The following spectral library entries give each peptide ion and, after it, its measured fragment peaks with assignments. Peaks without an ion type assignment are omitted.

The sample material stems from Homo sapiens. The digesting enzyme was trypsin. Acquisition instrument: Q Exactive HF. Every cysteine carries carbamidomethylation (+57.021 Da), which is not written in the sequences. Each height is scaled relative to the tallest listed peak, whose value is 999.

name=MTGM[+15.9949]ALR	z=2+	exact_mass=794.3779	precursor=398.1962
m/e	abundance	ion
104.05	710	Imm-M
158.09	43	y1-NH3
175.12	539	y1
205.10	387	a2
233.10	130	b2
271.18	30	y2-NH3
272.11	25	b3-H2O
288.20	84	y2
332.68	32	y6²⁺
359.24	217	y3
442.28	83	y4-CH4SO
499.30	999	y5-CH4SO
506.27	93	y4
563.30	461	y5
600.35	916	y6-CH4SO
664.34	366	y6
Posterior probability: 99%

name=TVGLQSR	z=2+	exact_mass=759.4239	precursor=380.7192
m/e	abundance	ion
101.07	124	Imm-Q
143.12	51	int(GL-CO)
158.09	18	y1-NH3
171.11	46	int(GL)
173.13	999	a2
175.12	97	y1
201.12	116	b2
240.13	50	b3-H2O
245.12	13	y2-NH3
258.14	71	b3
262.15	16	y2
299.17	16	int(GLQ)
353.22	17	b4-H2O
373.18	17	y3-NH3
390.21	66	y3
482.26	23	b5-NH3
503.29	21	y4
543.29	21	y5-NH3
560.32	884	y5
659.38	16	y6
Posterior probability: 99%

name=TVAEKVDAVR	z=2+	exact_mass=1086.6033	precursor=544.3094
m/e	abundance	ion
173.09	26	int(AE-CO)
173.13	999	a2
175.12	209	y1
201.09	82	int(AE)
201.12	353	b2
244.17	19	a3
257.16	16	y2-NH3
272.16	98	b3
344.21	114	y6²⁺
345.22	245	y3
399.73	22	y7-H2O²⁺
408.73	23	y7²⁺
444.25	207	y8²⁺
460.25	196	y4
493.79	58	y9²⁺
535.31	27	p-H2O²⁺
559.32	314	y5
687.42	253	y6
816.45	173	y7
887.49	670	y8
Posterior probability: 99%